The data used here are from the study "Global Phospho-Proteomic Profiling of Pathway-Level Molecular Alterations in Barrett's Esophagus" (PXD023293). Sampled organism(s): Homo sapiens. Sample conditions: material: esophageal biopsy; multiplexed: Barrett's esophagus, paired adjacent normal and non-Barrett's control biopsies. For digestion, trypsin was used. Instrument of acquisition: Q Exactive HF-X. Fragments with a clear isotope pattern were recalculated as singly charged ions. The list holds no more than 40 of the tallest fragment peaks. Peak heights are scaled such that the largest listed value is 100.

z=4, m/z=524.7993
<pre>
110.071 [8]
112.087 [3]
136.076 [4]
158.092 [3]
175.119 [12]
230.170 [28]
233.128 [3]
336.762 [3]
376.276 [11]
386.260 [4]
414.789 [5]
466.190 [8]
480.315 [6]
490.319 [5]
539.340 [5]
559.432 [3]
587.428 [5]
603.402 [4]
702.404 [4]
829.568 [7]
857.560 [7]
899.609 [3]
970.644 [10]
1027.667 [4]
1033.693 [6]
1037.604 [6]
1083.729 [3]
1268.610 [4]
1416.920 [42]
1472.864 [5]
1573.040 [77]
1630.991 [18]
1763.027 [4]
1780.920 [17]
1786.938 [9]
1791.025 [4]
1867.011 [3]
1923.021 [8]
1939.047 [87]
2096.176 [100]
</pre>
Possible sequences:
1) (tmt)-K(tmt)LQAQMK(tmt)DC(cam)MR (strong)
PTMs: a TMT 6/10/11-plex tag on the N-terminus, a TMT 6/10/11-plex tag on K1, a TMT 6/10/11-plex tag on K7 and carbamidomethylation on C9 | Elemental formula: C80[13C]12H161N22[15N]3O23S3 | Mass error: +0.4 ppm | Species: Homo sapiens | Observed mass: 2095.168 Da
Peak annotations: imm(R-NH3) 112.087, y1-NH3 158.092, y1 175.119, intact tag 230.170, b3(2+) 414.789, y3 466.190, a1 559.432, b1 587.428, b4 899.609, b5 1027.667, y8 1268.610, b8 1630.991, a9 1763.027, b9 1791.025, precursor 2096.176